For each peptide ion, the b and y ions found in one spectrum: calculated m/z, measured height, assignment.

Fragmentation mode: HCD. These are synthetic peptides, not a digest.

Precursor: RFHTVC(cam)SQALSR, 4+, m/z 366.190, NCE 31
262.151 / 100 (y2) | 375.235 / 91 (y3) | 446.272 / 66 (y4) | 641.352 / 44 (b5) | 401.195 / 39 (b6(2+)) | 175.119 / 36 (y1) | 271.645 / 30 (b4(2+)) | 321.180 / 24 (b5(2+)) |
441.236 / 23 (b3) | 542.283 / 22 (b4) | 444.711 / 16 (b7(2+)) | 801.382 / 6 (b6) | 221.121 / 6 (b3(2+)) | 304.177 / 5 (b2) | 508.740 / 5 (b8(2+)) | 188.121 / 4 (y3(2+)) |
888.414 / 3 (b7) | 574.331 / 2 (y5) | 223.640 / 1 (y4(2+))

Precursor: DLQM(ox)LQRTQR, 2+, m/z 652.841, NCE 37
175.119 / 100 (y1) | 229.118 / 47 (b2) | 357.177 / 35 (b3) | 404.225 / 32 (y3) | 595.327 / 23 (y9(2+)) | 303.178 / 21 (y2) | 401.238 / 20 (y6(2+)) | 504.212 / 8 (b4) |
560.326 / 5 (y4) | 1130.562 / 5 (b9) | 801.469 / 4 (y6) | 344.696 / 4 (y5(2+))

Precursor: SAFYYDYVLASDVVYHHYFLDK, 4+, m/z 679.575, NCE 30
797.388 / 100 (y13(2+)) | 853.930 / 90 (y14(2+)) | 761.870 / 76 (y12(2+)) | 159.076 / 31 (b2) | 1122.537 / 28 (y8) | 959.473 / 26 (y7) | 903.465 / 26 (y15(2+)) | 747.298 / 23 (b6) |
1042.510 / 23 (y17(2+)) | 822.414 / 22 (y6) | 306.145 / 22 (b3) | 718.354 / 18 (y11(2+)) | 660.840 / 17 (y10(2+)) | 1221.605 / 17 (y9) | 685.356 / 16 (y5) | 147.113 / 15 (y1) |
262.140 / 14 (y2) | 522.292 / 14 (y4) | 1124.042 / 13 (y18(2+)) | 375.224 / 12 (y3) | 910.362 / 11 (b7) | 1009.430 / 7 (b8) | 611.306 / 7 (y9(2+)) | 469.208 / 6 (b4) |
561.772 / 6 (y8(2+)) | 984.996 / 6 (y16(2+)) | 632.271 / 6 (b5)

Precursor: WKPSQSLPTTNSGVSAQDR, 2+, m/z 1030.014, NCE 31
1232.587 / 100 (y12) | 1744.846 / 24 (y17) | 872.927 / 22 (y17(2+)) | 1432.703 / 14 (y14) | 513.274 / 11 (b9(2+)) | 1345.671 / 10 (y13) | 315.182 / 9 (b2) | 175.119 / 9 (y1) |
576.274 / 7 (y5) | 936.974 / 7 (y18(2+)) | 827.441 / 7 (b7) | 933.438 / 6 (y9) | 819.396 / 6 (y8) | 1034.486 / 5 (y10) | 732.363 / 5 (y7) | 616.797 / 4 (y12(2+)) |
1135.534 / 3 (y11) | 1647.793 / 3 (y16) | 489.242 / 3 (y4) | 1560.761 / 2 (y15) | 418.204 / 2 (y3) | 675.342 / 2 (y6) | 290.146 / 2 (y2) | 714.357 / 1 (b6) |
1327.664 / 1 (b12) | 673.339 / 1 (y13(2+)) | 412.234 / 1 (b3) | 627.325 / 1 (b5) | 1884.909 / 1 (b18) | 1570.786 / 1 (b15)

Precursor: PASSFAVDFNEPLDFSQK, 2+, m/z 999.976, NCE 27
1339.616 / 100 (y11) | 834.436 / 99 (y7) | 561.267 / 60 (b6) | 1438.685 / 56 (y12) | 1509.722 / 46 (y13) | 1224.589 / 44 (y10) | 660.335 / 40 (b7) | 509.272 / 39 (y4) |
775.362 / 36 (b8) | 1077.521 / 34 (y9) | 256.129 / 33 (b3) | 362.203 / 30 (y3) | 624.299 / 27 (y5) | 963.478 / 26 (y8) | 1165.516 / 26 (b11) | 490.230 / 23 (b5) |
343.161 / 21 (b4) | 169.097 / 20 (b2) | 1656.790 / 12 (y14) | 922.430 / 10 (b9) | 1490.680 / 9 (b14) | 147.113 / 9 (y1) | 275.171 / 8 (y2) | 1036.473 / 7 (b10) |
1743.822 / 6 (y15) | 1830.854 / 5 (y16) | 1375.653 / 4 (b13) | 915.931 / 4 (y16(2+)) | 737.383 / 3 (y6) | 1637.748 / 2 (b15) | 828.899 / 2 (y14(2+)) | 670.312 / 2 (y11(2+)) |
951.449 / 1 (y17(2+))

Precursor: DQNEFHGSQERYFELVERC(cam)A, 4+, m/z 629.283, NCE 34
535.229 / 100 (y4) | 872.410 / 98 (y14(2+)) | 244.093 / 80 (b2) | 634.298 / 67 (y5) | 627.628 / 58 (y15(3+)) | 757.680 / 44 (y18(3+)) | 940.939 / 36 (y15(2+)) | 747.382 / 29 (y6) |
406.187 / 27 (y3) | 843.899 / 19 (y13(2+)) | 676.651 / 18 (y16(3+)) | 1014.473 / 16 (y16(2+)) | 746.316 / 13 (b12(2+)) | 884.372 / 12 (b14(2+)) | 250.086 / 12 (y2) | 800.383 / 11 (y12(2+)) |
671.832 / 10 (y10(2+)) | 317.652 / 9 (y5(2+)) | 736.354 / 8 (y11(2+)) | 876.424 / 8 (y7) | 719.665 / 7 (y17(3+))

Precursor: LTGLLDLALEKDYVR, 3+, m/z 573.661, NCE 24
752.922 / 100 (y13(2+)) | 803.446 / 40 (y14(2+)) | 667.869 / 24 (y11(2+)) | 215.139 / 21 (b2) | 611.327 / 10 (y10(2+)) | 724.411 / 5 (y12(2+)) | 553.814 / 4 (y9(2+)) | 272.160 / 3 (b3) |
385.245 / 2 (b4) | 922.499 / 2 (y7) | 993.536 / 2 (y8) | 437.251 / 2 (y3) | 680.373 / 2 (y5) | 552.278 / 1 (y4) | 497.272 / 1 (y8(2+)) | 175.119 / 1 (y1) |
1221.647 / 1 (y10) | 498.329 / 1 (b5) | 1106.620 / 1 (y9) | 461.753 / 1 (y7(2+)) | 613.356 / 1 (b6) | 340.690 / 1 (y5(2+)) | 797.477 / 1 (b8) | 274.187 / 1 (y2) |
584.353 / 1 (b11(2+)) | 1334.731 / 1 (y11) | 405.211 / 1 (y6(2+)) | 641.866 / 1 (b12(2+)) | 726.440 / 1 (b7)